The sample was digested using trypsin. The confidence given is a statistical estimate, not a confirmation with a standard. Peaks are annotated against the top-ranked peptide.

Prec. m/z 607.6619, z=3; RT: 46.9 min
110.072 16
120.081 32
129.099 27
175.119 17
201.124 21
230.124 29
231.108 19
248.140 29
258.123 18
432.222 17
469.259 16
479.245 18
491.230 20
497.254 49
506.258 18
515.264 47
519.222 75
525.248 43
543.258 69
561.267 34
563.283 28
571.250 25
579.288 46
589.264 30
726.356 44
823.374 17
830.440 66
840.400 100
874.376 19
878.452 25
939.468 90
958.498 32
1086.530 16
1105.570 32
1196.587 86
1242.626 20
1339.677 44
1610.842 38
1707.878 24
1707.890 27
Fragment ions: 830.440 -> y8, 1339.677 -> y13, 1610.842 -> y16, 1105.570 -> y11, 120.081 -> immonium F, 958.498 -> y10, 563.283 -> y5, 1707.890 -> y17, 1242.626 -> y12, 506.258 -> y4, 110.072 -> immonium H
Top hit: IPSLAPHFGAPAVGPFDK
Certainty: 0.99
PTMs: none; Chemical formula: C87H129N21O22; Calculated monoisotopic mass: 1819.9621 Da; Share of listed intensity explained: 25%; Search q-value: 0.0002; Residues the ladder does not order: S3-A5, G9-A10, P11-V13, P15-K18